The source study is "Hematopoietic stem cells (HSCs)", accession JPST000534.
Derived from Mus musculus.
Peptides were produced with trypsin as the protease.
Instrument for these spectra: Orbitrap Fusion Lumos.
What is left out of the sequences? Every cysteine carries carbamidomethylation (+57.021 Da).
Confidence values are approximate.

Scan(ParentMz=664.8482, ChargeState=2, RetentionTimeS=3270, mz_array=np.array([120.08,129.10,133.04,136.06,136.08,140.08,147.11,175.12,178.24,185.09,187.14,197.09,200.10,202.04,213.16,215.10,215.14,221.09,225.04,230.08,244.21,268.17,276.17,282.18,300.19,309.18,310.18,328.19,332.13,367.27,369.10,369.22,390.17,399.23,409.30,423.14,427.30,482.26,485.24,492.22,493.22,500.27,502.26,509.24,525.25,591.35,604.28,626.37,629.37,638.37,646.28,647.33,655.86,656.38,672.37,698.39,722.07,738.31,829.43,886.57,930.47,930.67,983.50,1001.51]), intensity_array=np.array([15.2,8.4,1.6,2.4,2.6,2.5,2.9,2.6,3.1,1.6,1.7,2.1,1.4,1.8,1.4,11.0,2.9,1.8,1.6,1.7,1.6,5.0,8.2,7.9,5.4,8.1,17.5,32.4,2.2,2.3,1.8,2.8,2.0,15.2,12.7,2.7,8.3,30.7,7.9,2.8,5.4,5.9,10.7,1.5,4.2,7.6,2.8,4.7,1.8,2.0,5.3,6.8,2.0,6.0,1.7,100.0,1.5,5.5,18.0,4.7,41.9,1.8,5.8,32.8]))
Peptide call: (ac)-ATIATMPVPETR, 0.99
Elemental formula: C57H97N15O19S | Precursor error: +0.9 ppm | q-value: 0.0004 | Protein match: U1 small nuclear ribonucleoprotein A (Snrpa, Q62189) | Protein's organism: Mus musculus | Order taken from the database: A1-T2, P7-V8, P9-E10
Annotation: 175.12 y1; 187.14 int(TI-CO); 197.09 b2-H2O; 215.10 b2; 215.14 int(TI); 276.17 y2; 300.19 a3; 310.18 b3-H2O; 328.19 b3; 399.23 b4; 482.26 b5-H2O; 485.24 y4-NH3; 500.27 b5; 502.26 y4; 698.39 y6; 829.43 y7; 930.47 y8; 983.50 y9-H2O; 1001.51 y9